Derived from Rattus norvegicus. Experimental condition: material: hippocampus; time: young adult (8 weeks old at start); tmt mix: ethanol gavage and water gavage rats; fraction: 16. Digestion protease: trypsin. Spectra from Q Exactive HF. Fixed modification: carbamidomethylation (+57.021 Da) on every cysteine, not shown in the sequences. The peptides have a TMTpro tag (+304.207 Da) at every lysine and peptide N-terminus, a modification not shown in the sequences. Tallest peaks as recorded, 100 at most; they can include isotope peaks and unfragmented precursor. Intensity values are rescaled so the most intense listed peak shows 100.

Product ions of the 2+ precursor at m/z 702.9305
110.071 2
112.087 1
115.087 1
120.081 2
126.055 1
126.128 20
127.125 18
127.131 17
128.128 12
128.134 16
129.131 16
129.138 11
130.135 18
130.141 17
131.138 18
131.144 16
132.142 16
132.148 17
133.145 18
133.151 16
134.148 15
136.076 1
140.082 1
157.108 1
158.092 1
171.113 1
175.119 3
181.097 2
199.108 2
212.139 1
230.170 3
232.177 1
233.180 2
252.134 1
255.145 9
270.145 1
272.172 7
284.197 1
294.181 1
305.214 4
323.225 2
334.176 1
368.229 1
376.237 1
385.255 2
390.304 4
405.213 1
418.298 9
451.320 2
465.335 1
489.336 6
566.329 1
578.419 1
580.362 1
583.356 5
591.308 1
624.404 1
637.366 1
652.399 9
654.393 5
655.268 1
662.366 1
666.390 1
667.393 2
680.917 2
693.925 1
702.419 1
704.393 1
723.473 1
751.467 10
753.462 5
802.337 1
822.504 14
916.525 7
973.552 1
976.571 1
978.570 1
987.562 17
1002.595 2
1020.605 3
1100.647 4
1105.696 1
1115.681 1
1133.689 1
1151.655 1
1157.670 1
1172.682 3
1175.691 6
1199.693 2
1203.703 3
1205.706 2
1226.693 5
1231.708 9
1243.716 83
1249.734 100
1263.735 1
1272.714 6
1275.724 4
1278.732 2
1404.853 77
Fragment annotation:
  175.119 y1 +R
  272.172 y2 +P
  385.255 y3 +I
  583.356 y5 +PT
  654.393 y6 +A
  753.462 y7 +V
  916.525 y8 +Y
  987.562 y9 +A
  418.298 b1 +L
  489.336 b2 +A
  652.399 b3 +Y
  751.467 b4 +V
  822.504 b5 +A
  1020.605 b7 +PT
  1133.689 b8 +I
  157.108 y1-H2O
  158.092 y1-NH3
  255.145 y2-NH3
  368.229 y3-NH3
  566.329 y5-NH3
  637.366 y6-NH3
  1002.595 b7-H2O
  1115.681 b8-H2O
  390.304 a1
  624.404 a3
  723.473 a4
  1105.696 a8
  693.925 prec-H2O++
  1404.853 prec
  252.134 internal-APT-H2O
  270.145 internal-APT
  334.176 internal-AYV
  405.213 internal-AYVA
  112.087 R-NH3 immonium
  136.076 Y immonium
  305.214 whole tag
  126.128 tag reporter
  127.125 tag reporter
  127.131 tag reporter
  128.128 tag reporter
  128.134 tag reporter
  129.131 tag reporter
  129.138 tag reporter
  130.135 tag reporter
  130.141 tag reporter
  131.138 tag reporter
  131.144 tag reporter
  132.142 tag reporter
  132.148 tag reporter
  133.145 tag reporter
  133.151 tag reporter
  134.148 tag reporter
ID: LAYVAPTIPR
Conf.: 99%
Chemical formula: C60[13C]7H110N14[15N]2O16; Error: +0.2 ppm; Intensity explained: 64%; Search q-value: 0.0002; Organism: Rattus norvegicus; Precursor neutral mass: 1403.846 Da